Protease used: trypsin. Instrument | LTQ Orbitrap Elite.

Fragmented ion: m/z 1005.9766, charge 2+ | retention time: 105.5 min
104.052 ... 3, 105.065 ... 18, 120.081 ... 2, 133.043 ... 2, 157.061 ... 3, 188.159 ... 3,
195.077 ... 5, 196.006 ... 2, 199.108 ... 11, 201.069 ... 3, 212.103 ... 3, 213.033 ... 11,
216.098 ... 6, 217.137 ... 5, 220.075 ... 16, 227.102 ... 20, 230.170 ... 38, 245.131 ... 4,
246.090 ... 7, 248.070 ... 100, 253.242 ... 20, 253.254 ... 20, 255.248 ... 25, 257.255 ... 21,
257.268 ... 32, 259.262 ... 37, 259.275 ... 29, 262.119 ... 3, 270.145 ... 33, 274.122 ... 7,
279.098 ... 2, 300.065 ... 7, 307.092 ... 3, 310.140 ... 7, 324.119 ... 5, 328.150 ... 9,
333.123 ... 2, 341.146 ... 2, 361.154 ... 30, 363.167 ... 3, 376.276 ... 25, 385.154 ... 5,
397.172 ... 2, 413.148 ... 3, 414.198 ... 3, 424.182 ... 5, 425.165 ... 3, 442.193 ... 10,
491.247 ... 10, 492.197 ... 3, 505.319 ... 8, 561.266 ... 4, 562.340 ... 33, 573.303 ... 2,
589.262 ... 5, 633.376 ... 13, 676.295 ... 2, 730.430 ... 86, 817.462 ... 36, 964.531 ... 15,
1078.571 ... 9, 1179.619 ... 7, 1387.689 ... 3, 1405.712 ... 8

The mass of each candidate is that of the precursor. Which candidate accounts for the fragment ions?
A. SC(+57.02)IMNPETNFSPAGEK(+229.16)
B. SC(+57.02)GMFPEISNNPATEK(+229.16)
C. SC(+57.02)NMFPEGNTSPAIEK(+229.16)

The peptide is SC(+57.02)IMNPETNFSPAGEK(+229.16) (A). Matched b and y ions: 13 for A, 3 for B and 3 for C.

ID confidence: 99%
Labelled peaks:
y1: 376.276
y2: 505.319
y3: 562.340
y4: 633.376
y5: 730.430
y6: 817.462
y7: 964.531
y8: 1078.571
y9: 1179.619
y11: 1405.712
b2: 248.070
b3: 361.154
b4: 492.197
a2: 220.075
int. PE-CO: 199.108
int. NP: 212.103
int. TN: 216.098
int. IM-CO: 217.137
int. PE: 227.102
int. IM: 245.131
int. MN: 246.090
int. NF: 262.119
int. C(+57.02)I: 274.122
int. PET-H2O: 310.140
int. PET: 328.150
int. NPE: 341.146
int. TNF: 363.167
int. NPET: 442.193
int. PETNF: 589.262
int. PETNFS: 676.295
imm(M): 104.052
imm(F): 120.081
imm(C(cam)): 133.043
whole tag: 230.170